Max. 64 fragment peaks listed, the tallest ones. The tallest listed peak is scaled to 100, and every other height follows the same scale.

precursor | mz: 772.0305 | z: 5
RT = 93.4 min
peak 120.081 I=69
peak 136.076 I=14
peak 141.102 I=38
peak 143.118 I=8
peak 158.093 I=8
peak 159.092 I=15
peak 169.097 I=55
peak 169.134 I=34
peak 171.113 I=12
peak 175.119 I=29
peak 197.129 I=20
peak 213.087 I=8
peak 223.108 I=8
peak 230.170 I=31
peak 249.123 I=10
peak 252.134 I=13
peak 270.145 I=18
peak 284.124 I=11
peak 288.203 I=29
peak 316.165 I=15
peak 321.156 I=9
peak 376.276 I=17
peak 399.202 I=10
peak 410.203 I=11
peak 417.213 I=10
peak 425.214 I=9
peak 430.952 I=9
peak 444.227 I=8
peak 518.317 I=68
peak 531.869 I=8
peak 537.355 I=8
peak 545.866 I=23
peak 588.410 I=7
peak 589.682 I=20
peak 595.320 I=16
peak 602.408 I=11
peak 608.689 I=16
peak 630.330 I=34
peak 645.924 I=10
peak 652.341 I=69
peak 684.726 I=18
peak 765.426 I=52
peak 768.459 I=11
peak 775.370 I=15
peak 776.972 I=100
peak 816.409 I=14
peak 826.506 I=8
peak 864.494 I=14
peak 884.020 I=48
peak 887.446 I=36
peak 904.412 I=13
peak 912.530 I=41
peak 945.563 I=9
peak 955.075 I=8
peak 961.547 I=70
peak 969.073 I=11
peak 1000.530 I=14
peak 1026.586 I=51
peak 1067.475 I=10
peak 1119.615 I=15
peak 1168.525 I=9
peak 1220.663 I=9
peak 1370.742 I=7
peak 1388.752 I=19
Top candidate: (tmt)-K(tmt)RPIHLSFDVDGLDPAFTPATGTPVLGGLSYR
Conf.: 99%
Not ruled out: none
Molecular formula: C171[13C]8H281N43[15N]2O49
Monoisotopic mass: 3855.1089 Da
Share of listed intensity explained: 81%
Cleavages seen: 19 of 31
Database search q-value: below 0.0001
Species: Mus musculus
Neutral mass: 3855.116 Da
Order not fixed by the main ion series: K1-H5, F8-D9, P15-T18, P19-A20, G22-T23, G28-L29, S30-Y31
Fragment ions: 175.119 y(1) +R | 425.214 y(3) +SY | 595.320 y(5) +GL | 652.341 y(6) +G | 765.426 y(7) +L | 864.494 y(8) +V | 961.547 y(9) +P | 1119.615 y(11) +GT | 1220.663 y(12) +T | 1388.752 y(14) +PA | 545.866 b(5)++ | 602.408 b(6)++ +L | 645.924 b(7)++ +S | 430.952 b(7)+++ | 776.972 b(9)++ +FD | 518.317 b(9)+++ | 826.506 b(10)++ +V | 884.020 b(11)++ +D | 589.682 b(11)+++ | 912.530 b(12)++ +G | 608.689 b(12)+++ | 969.073 b(13)++ +L | 1026.586 b(14)++ +D | 684.726 b(14)+++ | 158.093 y(1)-NH3 | 321.156 y(2)-NH3 | 1370.742 y(14)-H2O | 537.355 b(5)-NH3++ | 768.459 b(9)-NH3++ | 141.102 internal-PA-CO | 143.118 internal-GL-CO | 169.097 internal-PA | 169.134 internal-PV-CO | 171.113 internal-GL | 197.129 internal-PV | 213.087 internal-DP | 249.123 internal-FT | 252.134 internal-TPA-H2O | 270.145 internal-TPA | 284.124 internal-DPA | 316.165 internal-PAF | 417.213 internal-PAFT | 120.081 F immonium | 136.076 Y immonium | 230.170 intact tag

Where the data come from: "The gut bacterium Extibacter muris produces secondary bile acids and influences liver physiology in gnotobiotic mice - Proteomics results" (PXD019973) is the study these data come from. Source species: Mus musculus. Conditions of this sample: material: liver. Peptides were generated by digestion with trypsin. Data acquired on Q Exactive HF.